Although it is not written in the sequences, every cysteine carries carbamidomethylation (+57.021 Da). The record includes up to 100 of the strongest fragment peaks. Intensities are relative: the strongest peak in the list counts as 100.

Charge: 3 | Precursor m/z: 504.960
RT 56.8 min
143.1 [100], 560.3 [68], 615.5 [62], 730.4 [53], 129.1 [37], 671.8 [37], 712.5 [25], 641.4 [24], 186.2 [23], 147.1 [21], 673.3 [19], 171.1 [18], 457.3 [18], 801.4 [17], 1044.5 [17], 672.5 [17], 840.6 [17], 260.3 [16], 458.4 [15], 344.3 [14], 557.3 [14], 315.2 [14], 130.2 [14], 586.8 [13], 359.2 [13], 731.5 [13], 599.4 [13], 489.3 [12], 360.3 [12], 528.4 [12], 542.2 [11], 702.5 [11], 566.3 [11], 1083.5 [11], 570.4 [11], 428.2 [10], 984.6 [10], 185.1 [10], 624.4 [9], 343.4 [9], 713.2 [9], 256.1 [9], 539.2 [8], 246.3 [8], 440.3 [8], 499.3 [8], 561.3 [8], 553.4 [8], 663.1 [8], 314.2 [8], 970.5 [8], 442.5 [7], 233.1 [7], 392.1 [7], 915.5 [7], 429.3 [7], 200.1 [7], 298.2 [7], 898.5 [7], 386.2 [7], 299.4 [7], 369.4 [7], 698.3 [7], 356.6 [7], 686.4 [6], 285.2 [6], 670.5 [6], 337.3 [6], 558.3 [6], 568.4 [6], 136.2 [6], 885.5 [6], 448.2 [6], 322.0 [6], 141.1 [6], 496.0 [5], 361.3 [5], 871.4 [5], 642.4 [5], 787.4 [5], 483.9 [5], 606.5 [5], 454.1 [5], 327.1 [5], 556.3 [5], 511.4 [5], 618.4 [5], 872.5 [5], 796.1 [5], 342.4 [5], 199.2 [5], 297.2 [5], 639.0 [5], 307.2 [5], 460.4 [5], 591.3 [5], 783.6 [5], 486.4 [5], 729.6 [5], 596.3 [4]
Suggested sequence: GLIGKEQDDVVVIK (confidence 99%)
Modified residues: none
Chemical formula: C67H117N17O22
Precursor neutral mass: 1511.858 Da
Order not fixed by the main ion series: G1-L2
Fragment ions: y1-H2O+ = 129.1, a2+ = 143.1, y1+ = 147.1, b2+ = 171.1, a3+ = 256.1, y2+ = 260.3, y3+ = 359.2, y4-H2O+ = 440.3, parent-H2O+++ = 499.3, b10++ = 528.4, y5+ = 557.3, y5+ isotope = 558.3, y10++ = 586.8, y11++ = 615.5, y12++ = 671.8, y6+ = 672.5, y7+ = 787.4, y8+ = 915.5, y9+ = 1044.5

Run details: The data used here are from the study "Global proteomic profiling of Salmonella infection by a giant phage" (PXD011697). Sample conditions: organism: Salmonella enterica serovar Typhimurium; material: cells; medium: M9CA medium with glucose. enzyme=trypsin. The measurements were made on Orbitrap Fusion Lumos. Fragment tolerance: 0.5 m/z.